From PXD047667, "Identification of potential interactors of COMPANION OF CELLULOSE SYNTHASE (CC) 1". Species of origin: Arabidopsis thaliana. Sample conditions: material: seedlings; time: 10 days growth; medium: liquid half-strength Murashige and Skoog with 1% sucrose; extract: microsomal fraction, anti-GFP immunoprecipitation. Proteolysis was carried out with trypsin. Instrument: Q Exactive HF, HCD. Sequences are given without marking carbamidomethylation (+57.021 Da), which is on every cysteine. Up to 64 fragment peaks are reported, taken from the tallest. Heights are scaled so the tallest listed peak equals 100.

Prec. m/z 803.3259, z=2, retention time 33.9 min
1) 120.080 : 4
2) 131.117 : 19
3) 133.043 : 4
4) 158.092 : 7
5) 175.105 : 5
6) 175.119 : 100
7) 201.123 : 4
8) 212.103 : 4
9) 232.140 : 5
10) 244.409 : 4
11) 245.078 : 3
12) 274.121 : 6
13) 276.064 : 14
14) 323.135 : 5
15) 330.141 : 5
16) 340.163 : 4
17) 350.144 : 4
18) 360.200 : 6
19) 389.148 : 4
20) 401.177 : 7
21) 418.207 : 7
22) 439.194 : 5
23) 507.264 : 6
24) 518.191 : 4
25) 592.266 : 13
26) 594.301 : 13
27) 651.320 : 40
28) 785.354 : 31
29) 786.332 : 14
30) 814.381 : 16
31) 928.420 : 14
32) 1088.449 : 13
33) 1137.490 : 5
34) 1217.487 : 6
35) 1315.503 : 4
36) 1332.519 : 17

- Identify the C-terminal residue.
  The residue is arginine (R).

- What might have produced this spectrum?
  ICDECNYGSFQGR
ID confidence: 0.99

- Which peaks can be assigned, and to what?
  imm(F)	120.080
imm(C(cam))	133.043
y1-NH3+	158.092
y1+	175.119
y2+	232.140
DE internal	245.078
b2+	274.121
CD internal	276.064
y3+	360.200
b3+	389.148
y4+	507.264
b4+	518.191
y5+	594.301
y6+	651.320
y7+	814.381
y8+	928.420
y9+	1088.449
y10+	1217.487
y11-NH3+	1315.503
y11+	1332.519